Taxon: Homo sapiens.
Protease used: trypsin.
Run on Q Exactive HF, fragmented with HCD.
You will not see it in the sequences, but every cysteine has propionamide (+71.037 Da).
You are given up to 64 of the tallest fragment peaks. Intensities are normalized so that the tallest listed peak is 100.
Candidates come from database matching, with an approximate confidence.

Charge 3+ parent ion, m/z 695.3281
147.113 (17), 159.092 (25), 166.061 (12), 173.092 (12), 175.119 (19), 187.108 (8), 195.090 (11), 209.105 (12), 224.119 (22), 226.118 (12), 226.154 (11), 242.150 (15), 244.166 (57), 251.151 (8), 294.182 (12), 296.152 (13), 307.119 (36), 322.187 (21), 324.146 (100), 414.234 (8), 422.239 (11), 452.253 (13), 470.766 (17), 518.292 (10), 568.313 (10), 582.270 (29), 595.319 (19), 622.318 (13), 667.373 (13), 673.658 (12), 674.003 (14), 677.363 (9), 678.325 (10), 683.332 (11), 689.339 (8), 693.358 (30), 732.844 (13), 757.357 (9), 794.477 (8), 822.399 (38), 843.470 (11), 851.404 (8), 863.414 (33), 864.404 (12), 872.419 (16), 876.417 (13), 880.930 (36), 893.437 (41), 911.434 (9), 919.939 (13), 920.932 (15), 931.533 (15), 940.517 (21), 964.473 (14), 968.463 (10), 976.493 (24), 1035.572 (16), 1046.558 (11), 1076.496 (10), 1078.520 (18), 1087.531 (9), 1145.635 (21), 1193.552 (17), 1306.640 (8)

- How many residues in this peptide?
  Residue count: 18.

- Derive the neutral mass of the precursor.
  It is 2082.962 Da, since (m/z − 1.00728) × 3 gives that value.

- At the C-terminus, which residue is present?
  Lysine, i.e. K.

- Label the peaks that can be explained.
    147.113 y1
  294.182 y2
  422.239 y3
  622.318 y5
  693.358 y6
  822.399 y7
  893.437 y8
  964.473 y9
  1078.520 y10
  1193.552 y11
  1306.640 y12
  880.930 y16^2
  324.146 b2
  876.417 y8-17
  872.419 y16-17^2
  296.152 a2
  689.339 precursor-18^3
  568.313 int PDKNL
  159.092 imm. W

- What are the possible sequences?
  WHPDKNLDNAAEAAEQFK
Confidence in the match: fairly high, 90%

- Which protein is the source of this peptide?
  DnaJ homolog subfamily C member 21 (DNAJC21, Q5F1R6), residues 30 to 47.

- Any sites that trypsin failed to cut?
  1, after K5.